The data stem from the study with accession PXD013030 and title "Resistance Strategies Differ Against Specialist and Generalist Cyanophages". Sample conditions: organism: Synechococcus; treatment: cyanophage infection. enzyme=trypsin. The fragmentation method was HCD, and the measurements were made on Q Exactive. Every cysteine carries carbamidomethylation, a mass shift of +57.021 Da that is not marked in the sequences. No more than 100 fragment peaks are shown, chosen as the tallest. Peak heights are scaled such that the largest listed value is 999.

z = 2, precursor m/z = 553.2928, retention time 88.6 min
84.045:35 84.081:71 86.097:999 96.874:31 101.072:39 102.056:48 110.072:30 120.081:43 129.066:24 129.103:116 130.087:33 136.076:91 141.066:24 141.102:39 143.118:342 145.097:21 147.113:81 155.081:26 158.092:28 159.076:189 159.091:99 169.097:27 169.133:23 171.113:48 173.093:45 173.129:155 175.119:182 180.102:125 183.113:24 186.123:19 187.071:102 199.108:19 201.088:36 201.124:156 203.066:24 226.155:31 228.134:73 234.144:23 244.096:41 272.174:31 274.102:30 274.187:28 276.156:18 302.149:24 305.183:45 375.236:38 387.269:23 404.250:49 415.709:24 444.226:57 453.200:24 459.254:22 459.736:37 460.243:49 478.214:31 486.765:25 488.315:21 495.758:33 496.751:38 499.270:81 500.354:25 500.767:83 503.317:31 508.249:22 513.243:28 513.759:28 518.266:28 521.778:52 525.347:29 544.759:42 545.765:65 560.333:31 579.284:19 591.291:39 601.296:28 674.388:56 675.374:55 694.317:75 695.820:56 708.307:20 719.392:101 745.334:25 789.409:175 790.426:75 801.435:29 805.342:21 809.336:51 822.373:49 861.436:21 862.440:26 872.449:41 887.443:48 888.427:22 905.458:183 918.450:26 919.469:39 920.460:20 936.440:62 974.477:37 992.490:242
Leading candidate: ISN[+0.9840]ASEVVASK
Confidence: almost certain
Modified residues: deamidation on N3
Calculated monoisotopic mass: 1104.5663 Da
Share of listed intensity explained: 43%
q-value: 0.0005
Observed mass: 1104.571 Da
Order taken from the database: S5-E6
Fragment ions: imm. E-H2O = 84.05, imm. K-NH3 = 84.08, imm. L/I = 86.10, imm. E = 102.06, y1-H2O = 129.10, y1-NH3 = 130.09, y1 = 147.11, a2 = 173.13, b2-H2O = 183.11, b2 = 201.12, y2 = 234.14, internal SN[+0.9840]A = 274.10, y3 = 305.18, y4 = 404.25, y9-H2O 2+ = 444.23, y10 2+ = 496.75, y5 = 503.32, y7 = 719.39, y8 = 790.43, b9 = 872.45, y9-H2O = 887.44, y9-NH3 = 888.43, y9 = 905.46, y10-H2O = 974.48, y10 = 992.49